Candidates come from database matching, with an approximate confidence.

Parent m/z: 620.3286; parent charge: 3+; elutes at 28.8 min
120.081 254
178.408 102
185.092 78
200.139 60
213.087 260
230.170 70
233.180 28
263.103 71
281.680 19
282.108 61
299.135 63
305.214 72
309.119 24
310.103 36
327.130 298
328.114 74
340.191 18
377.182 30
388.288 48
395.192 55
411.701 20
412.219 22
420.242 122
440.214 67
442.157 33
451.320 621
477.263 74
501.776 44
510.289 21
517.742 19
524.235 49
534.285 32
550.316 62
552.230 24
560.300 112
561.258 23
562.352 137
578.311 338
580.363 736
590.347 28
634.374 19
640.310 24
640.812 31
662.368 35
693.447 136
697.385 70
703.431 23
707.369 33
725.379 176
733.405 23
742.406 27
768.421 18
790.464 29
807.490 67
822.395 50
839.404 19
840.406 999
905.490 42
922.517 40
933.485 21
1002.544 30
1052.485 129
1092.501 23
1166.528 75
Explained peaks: 451.320 y1, 580.363 y2, 693.447 y3, 807.490 y4, 922.517 y5, 510.289 y6++, 420.242 b1, 477.263 b2, 578.311 b3, 725.379 b4, 840.406 b5, 1052.485 b7, 1166.528 b8, 562.352 y2-H2O, 281.680 y2-H2O++, 790.464 y4-NH3, 905.490 y5-NH3, 1002.544 y6-NH3, 501.776 y6-NH3++, 560.300 b3-H2O, 707.369 b4-H2O, 822.395 b5-H2O, 550.316 a3, 697.385 a4, 185.092 int DP-CO, 213.087 int DP, 263.103 int FD, 327.130 int PDN, 328.114 int DPD, 440.214 int PDNL, 442.157 int DPDN, 120.081 immonium F, 305.214 cleaved tag
Potential peptides:
1) [TMTpro]-DGTFDPDNLEK[TMTpro] (confidence 0.99)
Molecular formula: C69[13C]14H129N15[15N]4O28
Theoretical neutral mass: 1857.9606 Da
Matched intensity: 83%
Bond coverage: 10 of 10
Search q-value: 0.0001
Residues whose order the peaks leave open: none

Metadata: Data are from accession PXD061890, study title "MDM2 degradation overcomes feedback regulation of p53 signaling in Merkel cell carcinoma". Taxon: Homo sapiens. Proteins were digested with trypsin. Fragment spectra were generated by HCD and measured on Orbitrap Fusion Lumos.